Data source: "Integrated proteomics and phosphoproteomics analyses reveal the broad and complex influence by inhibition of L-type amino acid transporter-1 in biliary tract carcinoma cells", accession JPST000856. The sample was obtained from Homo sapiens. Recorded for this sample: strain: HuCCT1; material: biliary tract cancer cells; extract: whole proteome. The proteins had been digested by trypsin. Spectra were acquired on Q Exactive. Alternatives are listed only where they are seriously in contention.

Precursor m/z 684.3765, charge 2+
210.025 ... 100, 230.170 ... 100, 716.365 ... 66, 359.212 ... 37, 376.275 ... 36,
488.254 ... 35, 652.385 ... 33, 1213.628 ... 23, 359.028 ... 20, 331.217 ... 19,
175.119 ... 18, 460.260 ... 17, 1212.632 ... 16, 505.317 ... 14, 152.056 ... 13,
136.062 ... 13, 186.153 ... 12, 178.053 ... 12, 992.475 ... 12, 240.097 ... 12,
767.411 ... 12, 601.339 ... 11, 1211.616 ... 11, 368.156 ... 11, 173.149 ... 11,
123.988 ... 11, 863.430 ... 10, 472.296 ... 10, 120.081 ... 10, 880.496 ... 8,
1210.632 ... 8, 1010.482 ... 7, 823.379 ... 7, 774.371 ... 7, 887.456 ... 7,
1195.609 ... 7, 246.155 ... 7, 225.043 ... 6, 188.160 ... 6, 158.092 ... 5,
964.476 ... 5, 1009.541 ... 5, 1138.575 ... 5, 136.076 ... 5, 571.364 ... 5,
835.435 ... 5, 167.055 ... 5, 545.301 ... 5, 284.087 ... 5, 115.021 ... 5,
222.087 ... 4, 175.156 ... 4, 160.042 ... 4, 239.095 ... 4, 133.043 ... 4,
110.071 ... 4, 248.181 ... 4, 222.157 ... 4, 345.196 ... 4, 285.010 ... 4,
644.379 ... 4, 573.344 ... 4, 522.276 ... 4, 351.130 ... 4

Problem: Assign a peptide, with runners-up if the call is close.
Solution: {"(tmt)-EELDFQ(deam)K(tmt)": "confident, 99%"}

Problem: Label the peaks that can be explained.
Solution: 376.28: y1; 505.32: y2; 652.39: y3; 767.41: y4; 880.50: y5; 1009.54: y6; 359.21: b1; 488.25: b2; 601.34: b3; 716.37: b4; 863.43: b5; 992.48: b6; 331.22: a1; 460.26: a2; 573.34: a3; 835.44: a5; 964.48: a6; 120.08: immonium F; 230.17: whole tag